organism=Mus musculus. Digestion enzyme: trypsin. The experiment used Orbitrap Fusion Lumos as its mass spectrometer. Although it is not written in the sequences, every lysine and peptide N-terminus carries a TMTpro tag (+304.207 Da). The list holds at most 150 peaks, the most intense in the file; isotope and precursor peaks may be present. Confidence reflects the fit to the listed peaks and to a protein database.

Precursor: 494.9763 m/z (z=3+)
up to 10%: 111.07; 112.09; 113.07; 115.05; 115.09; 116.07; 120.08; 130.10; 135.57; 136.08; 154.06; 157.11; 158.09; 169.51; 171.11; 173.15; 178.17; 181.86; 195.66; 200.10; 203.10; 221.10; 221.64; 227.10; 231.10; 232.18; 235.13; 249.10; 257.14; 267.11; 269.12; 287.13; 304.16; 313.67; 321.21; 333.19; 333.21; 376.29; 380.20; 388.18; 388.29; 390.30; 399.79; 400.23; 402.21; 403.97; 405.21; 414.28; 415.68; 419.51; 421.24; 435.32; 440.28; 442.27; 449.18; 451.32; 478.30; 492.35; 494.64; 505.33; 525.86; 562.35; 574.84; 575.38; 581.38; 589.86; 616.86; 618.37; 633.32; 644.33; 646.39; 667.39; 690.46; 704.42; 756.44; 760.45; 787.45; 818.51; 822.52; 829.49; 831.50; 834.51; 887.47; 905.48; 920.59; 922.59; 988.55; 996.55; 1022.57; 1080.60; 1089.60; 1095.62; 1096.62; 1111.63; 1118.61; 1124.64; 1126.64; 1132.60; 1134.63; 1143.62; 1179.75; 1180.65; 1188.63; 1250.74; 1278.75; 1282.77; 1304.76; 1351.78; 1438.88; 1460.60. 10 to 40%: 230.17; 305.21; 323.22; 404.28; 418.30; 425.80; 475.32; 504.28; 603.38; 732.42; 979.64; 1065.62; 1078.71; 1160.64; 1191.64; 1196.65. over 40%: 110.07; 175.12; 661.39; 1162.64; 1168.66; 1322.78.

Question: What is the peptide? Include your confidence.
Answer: IKEVTER
Confidence in the match: secure
Other possibilities: none found

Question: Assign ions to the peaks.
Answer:
mz,ion
112.09,Imm-R-NH3
157.11,y1-H2O
158.09,y1-NH3
175.12,y1
287.13,y2-NH3
304.16,y2
305.21,tag ion
388.18,y3-NH3
390.30,a1
405.21,y3
418.30,b1
425.80,b2²⁺
504.28,y4
581.38,b5-H2O²⁺
633.32,y5
646.39,b6-NH3²⁺
979.64,b3
1065.62,y6
1078.71,b4
1179.75,b5